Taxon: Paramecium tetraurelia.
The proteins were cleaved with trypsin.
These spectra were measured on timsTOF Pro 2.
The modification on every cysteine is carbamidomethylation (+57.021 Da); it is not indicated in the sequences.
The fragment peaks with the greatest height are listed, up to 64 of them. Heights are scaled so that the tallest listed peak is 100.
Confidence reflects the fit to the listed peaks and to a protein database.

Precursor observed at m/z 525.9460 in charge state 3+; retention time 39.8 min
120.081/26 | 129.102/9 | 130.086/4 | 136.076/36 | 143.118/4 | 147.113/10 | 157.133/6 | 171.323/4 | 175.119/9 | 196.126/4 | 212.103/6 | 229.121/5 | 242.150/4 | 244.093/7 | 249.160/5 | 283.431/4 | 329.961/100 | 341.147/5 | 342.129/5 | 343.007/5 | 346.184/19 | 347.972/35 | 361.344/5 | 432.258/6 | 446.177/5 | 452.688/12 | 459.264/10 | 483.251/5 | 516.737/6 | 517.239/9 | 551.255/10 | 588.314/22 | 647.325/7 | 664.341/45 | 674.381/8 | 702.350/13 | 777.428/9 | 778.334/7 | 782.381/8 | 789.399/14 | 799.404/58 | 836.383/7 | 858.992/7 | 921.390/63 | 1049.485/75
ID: QGHVEIIPNELGNR
Assignment confidence: 0.99
Mods: none | Chemical formula: C67H110N22O22 | Error: -0.2 ppm | Explained intensity: 30% | Backbone bonds with an ion: 8 of 13 | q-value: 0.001 | Residues the ladder does not order: Q1-E5, G12-N13
Ion assignments: 175.119 y1+, 341.147 int(PNE), 346.184 y3+, 459.264 y4+, 551.255 b5+, 588.314 y5+, 647.325 b6-NH3+, 664.341 b6+, 702.350 y6+, 777.428 b7+, 782.381 y7-NH3+, 799.404 y7+